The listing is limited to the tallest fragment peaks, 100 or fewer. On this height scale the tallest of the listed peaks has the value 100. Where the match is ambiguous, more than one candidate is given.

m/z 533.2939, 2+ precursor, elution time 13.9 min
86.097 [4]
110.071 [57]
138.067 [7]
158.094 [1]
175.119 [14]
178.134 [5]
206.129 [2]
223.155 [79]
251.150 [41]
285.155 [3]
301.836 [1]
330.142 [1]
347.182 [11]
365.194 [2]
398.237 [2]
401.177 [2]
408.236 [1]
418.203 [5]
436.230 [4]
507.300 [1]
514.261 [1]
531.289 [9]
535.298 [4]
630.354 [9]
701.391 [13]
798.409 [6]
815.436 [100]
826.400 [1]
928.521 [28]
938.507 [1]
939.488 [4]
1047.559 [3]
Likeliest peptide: HINAVLAGDR [99%]
Error: +0.5 ppm
Protein match: Fimbrin (SMACR_06170, A0A8S8ZRL9)
Residues: 148-157
Peak assignments:
| m/z | ion |
|---|---|
| 815.436 | y8 |
| 223.155 | a2 |
| 110.071 | immonium H |
| 251.150 | b2 |
| 928.521 | y9 |
| 175.119 | y1 |
| 701.391 | y7 |
| 347.182 | b3-H2O |
| 630.354 | y6 |
| 531.289 | y5 |
| 798.409 | y8-NH3 |
| 418.203 | y4 |
| 535.298 | b5 |
| 436.230 | b4 |
| 86.097 | immonium L/I |
| 285.155 | internal-NAV |
| 365.194 | b3 |
| 401.177 | y4-NH3 |
| 398.237 | internal-INAV |
| 330.142 | y3-NH3 |
| 507.300 | a5 |
| 158.094 | y1-NH3 |
| 514.261 | y5-NH3 |
| 408.236 | a4 |

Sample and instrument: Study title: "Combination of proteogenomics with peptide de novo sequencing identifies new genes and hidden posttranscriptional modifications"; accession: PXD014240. The sample comes from Sordaria macrospora. Sample details: strain: R19027 (wild type); genotype: wild type; genome: PRJNA391581; material: mycelium; time: 7 days; medium: BMM liquid medium; method: trypsin digestion, pH 8. Cleavage enzyme: trypsin.